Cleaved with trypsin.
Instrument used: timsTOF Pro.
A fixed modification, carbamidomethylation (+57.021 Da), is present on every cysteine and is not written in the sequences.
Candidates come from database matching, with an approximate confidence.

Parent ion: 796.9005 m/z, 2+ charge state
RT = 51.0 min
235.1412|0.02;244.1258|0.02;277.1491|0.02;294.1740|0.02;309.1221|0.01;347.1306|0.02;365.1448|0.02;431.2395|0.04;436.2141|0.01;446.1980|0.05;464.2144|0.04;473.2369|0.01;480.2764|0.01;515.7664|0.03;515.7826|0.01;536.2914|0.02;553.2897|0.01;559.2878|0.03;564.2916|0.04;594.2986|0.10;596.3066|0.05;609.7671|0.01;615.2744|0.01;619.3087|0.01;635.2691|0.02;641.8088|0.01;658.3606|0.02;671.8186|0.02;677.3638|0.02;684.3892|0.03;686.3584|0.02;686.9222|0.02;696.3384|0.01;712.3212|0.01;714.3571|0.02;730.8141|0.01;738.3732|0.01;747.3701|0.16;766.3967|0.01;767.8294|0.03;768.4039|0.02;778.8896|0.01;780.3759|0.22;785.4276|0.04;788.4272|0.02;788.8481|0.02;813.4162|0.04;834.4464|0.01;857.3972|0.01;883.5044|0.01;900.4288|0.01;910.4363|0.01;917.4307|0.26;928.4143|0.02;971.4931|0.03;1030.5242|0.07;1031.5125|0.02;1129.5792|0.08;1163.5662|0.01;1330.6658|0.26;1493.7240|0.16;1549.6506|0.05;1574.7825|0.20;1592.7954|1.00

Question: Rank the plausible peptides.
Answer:
1. VYGGSVLHWYQQR: 99%

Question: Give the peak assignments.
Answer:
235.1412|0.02 a2+;244.1258|0.02 ?;277.1491|0.02 ?;294.1740|0.02 ?;309.1221|0.01 ?;347.1306|0.02 ?;365.1448|0.02 int(YGGS);431.2395|0.04 y3+;436.2141|0.01 ?;446.1980|0.05 b5-H2O+;464.2144|0.04 b5+;473.2369|0.01 ?;480.2764|0.01 ?;515.7664|0.03 y7++;515.7826|0.01 ?;536.2914|0.02 ?;553.2897|0.01 ?;559.2878|0.03 ?;564.2916|0.04 ?;594.2986|0.10 y4+;596.3066|0.05 ?;609.7671|0.01 ?;615.2744|0.01 ?;619.3087|0.01 ?;635.2691|0.02 ?;641.8088|0.01 ?;658.3606|0.02 b7-H2O+;671.8186|0.02 ?;677.3638|0.02 ?;684.3892|0.03 ?;686.3584|0.02 ?;686.9222|0.02 ?;696.3384|0.01 ?;712.3212|0.01 ?;714.3571|0.02 ?;730.8141|0.01 ?;738.3732|0.01 y12-H2O++;747.3701|0.16 y12++;766.3967|0.01 ?;767.8294|0.03 ?;768.4039|0.02 ?;778.8896|0.01 ?;780.3759|0.22 y5+;785.4276|0.04 a8+;788.4272|0.02 ?;788.8481|0.02 ?;813.4162|0.04 b8+;834.4464|0.01 ?;857.3972|0.01 ?;883.5044|0.01 ?;900.4288|0.01 y6-NH3+;910.4363|0.01 ?;917.4307|0.26 y6+;928.4143|0.02 ?;971.4931|0.03 ?;1030.5242|0.07 y7+;1031.5125|0.02 ?;1129.5792|0.08 y8+;1163.5662|0.01 ?;1330.6658|0.26 y11+;1493.7240|0.16 y12+;1549.6506|0.05 ?;1574.7825|0.20 ?;1592.7954|1.00 parent+

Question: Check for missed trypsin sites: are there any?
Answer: None were missed.

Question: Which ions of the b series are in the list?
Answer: b5 and b8.

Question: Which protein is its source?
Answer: Ig-like domain-containing protein (A0A8C9ZVM0, Sander lucioperca), residues 50 to 62 (shared; other genes: 1).